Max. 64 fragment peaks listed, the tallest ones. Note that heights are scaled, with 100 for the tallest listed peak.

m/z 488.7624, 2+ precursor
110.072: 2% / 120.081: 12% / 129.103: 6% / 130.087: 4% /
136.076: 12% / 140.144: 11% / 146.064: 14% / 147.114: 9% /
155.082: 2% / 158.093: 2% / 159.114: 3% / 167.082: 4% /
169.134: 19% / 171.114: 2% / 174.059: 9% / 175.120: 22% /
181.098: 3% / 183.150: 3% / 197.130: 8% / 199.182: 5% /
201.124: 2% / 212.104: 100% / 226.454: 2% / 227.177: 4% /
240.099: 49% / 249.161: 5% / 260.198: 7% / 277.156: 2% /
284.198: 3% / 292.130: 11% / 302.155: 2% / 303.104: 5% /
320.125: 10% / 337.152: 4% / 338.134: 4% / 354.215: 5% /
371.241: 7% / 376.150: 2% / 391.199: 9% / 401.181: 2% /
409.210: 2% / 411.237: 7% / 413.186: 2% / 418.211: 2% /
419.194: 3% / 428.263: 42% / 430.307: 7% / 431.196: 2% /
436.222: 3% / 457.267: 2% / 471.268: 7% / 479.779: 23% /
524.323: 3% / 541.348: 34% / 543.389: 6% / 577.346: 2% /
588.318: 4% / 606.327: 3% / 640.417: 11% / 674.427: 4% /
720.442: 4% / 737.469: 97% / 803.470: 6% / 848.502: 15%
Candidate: (ac)-MEMLGLLK
ID confidence: 0.90
Also possible: none in contention
Elemental formula: C43H77N9O12S2
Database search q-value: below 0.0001
Neutral mass: 975.510 Da
Matched peaks:
| m/z | ion |
|---|---|
| 147.114 | y1 |
| 260.198 | y2 |
| 430.307 | y4 |
| 543.389 | y5 |
| 674.427 | y6 |
| 803.470 | y7 |
| 174.059 | b1 |
| 303.104 | b2 |
| 129.103 | y1-H2O |
| 130.087 | y1-NH3 |
| 146.064 | a1 |

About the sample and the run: The protease used was trypsin. Frag. method: HCD.